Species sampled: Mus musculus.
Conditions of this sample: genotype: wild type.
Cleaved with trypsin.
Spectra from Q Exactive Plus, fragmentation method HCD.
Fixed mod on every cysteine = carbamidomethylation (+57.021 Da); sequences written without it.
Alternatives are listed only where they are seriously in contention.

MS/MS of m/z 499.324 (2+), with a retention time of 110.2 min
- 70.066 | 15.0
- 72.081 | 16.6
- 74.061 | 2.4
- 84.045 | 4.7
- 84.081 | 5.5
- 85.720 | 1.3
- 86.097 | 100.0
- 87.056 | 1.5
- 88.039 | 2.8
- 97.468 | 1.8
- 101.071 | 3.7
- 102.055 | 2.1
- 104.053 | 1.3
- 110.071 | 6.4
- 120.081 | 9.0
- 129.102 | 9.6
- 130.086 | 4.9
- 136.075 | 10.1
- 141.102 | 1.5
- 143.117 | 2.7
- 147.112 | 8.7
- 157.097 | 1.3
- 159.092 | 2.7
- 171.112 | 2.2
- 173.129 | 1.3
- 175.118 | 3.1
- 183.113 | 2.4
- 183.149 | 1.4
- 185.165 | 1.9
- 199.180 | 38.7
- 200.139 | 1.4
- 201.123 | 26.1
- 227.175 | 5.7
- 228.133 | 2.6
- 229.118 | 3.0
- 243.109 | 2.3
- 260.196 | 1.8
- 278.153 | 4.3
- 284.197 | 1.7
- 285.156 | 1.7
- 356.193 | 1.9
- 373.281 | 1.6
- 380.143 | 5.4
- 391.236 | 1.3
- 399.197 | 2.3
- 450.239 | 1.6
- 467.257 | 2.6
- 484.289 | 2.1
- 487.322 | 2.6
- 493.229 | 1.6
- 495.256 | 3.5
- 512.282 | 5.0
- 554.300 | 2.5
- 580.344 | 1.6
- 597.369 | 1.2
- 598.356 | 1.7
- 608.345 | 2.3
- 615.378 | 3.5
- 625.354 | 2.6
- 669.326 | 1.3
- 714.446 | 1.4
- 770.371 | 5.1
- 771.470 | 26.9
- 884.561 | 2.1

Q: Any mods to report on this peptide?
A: No, none to report.

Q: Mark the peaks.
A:
* 147.112 = y1
* 260.196 = y2
* 373.281 = y3
* 487.322 = y4
* 615.378 = y5
* 714.446 = y6
* 771.470 = y7
* 884.561 = y8
* 227.175 = b2
* 284.197 = b3
* 625.354 = b6
* 129.102 = y1-H2O
* 130.086 = y1-NH3
* 598.356 = y5-NH3
* 608.345 = b6-NH3
* 199.180 = a2
* 597.369 = a6
* 143.117 = internal-IG-CO
* 157.097 = internal-GV
* 171.112 = internal-IG
* 200.139 = internal-VQ-CO
* 228.133 = internal-VQ
* 243.109 = internal-QN
* 285.156 = internal-GVQ
* 356.193 = internal-QNL
* 399.197 = internal-GVQN
* 72.081 = imm V
* 84.045 = imm Q-NH3
* 84.081 = imm K-NH3
* 86.097 = imm L/I
* 87.056 = imm N
* 101.071 = imm Q

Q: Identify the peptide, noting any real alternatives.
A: LIGVQNLLK [near certain]

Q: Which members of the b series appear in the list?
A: b2, b3 and b6.

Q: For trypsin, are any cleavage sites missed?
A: Zero.

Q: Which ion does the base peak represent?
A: The annotation at m/z 86.097 is imm L/I, which stands for the immonium ion of leucine or isoleucine.